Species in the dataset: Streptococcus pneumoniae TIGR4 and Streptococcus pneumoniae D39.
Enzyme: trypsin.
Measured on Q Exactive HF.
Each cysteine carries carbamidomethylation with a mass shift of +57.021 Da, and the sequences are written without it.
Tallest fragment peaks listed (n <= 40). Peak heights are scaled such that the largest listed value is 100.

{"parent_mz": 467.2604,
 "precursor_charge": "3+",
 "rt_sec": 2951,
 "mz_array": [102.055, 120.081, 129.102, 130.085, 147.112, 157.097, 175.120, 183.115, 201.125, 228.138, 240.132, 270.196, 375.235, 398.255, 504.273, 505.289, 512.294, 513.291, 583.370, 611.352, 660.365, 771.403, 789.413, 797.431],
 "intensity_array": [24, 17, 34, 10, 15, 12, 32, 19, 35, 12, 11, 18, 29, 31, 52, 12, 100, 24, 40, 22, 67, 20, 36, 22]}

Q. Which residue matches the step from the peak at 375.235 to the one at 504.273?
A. For a gap of 129.038, the match is glutamate (E), with residue mass 129.043.

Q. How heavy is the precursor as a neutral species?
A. 1398.759 Da, from (m/z − 1.00728) × 3.

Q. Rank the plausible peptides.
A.
1. RIQNVEGVEVTR | 0.99

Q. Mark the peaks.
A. 175.120 (y1), 375.235 (y3), 504.273 (y4), 660.365 (y6), 789.413 (y7), 270.196 (b2), 398.255 (b3), 512.294 (b4), 611.352 (b5), 797.431 (b7), 771.403 (y7-H2O), 583.370 (a5), 129.102 (internal GV-CO), 157.097 (internal GV), 183.115 (internal VT-H2O), 201.125 (internal VT), 102.055 (immonium E)